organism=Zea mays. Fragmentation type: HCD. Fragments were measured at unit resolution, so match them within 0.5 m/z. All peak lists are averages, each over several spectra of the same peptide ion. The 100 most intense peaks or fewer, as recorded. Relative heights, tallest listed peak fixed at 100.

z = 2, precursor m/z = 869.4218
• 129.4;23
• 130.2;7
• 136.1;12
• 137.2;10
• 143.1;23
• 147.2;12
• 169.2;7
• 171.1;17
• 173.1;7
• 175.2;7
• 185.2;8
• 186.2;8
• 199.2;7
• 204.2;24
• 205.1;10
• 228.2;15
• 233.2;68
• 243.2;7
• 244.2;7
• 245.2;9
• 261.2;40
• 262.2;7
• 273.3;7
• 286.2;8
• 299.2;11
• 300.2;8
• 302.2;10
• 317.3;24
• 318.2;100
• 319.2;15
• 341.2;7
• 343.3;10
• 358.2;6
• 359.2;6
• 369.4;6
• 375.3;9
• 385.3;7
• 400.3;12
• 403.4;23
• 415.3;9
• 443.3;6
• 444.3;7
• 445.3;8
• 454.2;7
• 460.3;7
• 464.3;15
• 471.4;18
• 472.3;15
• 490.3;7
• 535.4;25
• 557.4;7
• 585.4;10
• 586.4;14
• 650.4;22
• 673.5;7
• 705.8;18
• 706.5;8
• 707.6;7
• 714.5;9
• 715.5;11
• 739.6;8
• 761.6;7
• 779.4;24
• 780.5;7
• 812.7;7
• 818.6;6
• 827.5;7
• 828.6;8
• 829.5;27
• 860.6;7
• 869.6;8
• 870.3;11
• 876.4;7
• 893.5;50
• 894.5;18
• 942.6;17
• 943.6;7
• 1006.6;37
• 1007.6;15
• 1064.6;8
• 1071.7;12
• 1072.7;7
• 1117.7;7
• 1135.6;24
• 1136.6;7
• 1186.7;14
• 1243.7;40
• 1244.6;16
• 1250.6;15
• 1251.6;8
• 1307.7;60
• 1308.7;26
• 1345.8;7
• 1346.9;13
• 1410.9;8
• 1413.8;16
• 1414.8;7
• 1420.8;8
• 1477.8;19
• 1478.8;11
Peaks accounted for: y1 +K at 147.2; y2 +G at 204.2; y3 +L at 317.3; y4 +M(ox) at 464.3; y5 +A at 535.4; y6 +D at 650.4; y7 +E at 779.4; y8 +N at 893.5; y9 +L at 1006.6; y10 +E at 1135.6; y11 +D at 1250.6; y12 +G at 1307.7; y13 +L at 1420.8; y14 +G at 1477.8; y14^2 at 739.6; b2 +LF at 261.2; b3 +G at 318.2; y3-18 at 299.2; y8-17 at 876.4; y10-18 at 1117.7; b2-18 at 243.2; b2-17 at 244.2; b6-18 at 585.4; b6-17 at 586.4; b7-18 at 714.5; b8-18 at 827.5; b9-17 at 942.6; b10-17 at 1071.7; a2 at 233.2; a4 at 403.4; a5 at 460.3; p-18^2 at 860.6; y7+i at 780.5; y8+i at 894.5; b9-17+i at 943.6; y9+i at 1007.6; b10-17+i at 1072.7; y10+i at 1136.6; y11+i at 1251.6; y12+i at 1308.7; y14+i at 1478.8
Top hit: LFGLGDELNEDAM(ox)LGK
Match confidence: 0.99
Next best: none
Modified residues: oxidation on M13
Molecular formula: C75H120N18O27S
Share of listed intensity explained: 57%
Residues whose order the peaks leave open: L1-F2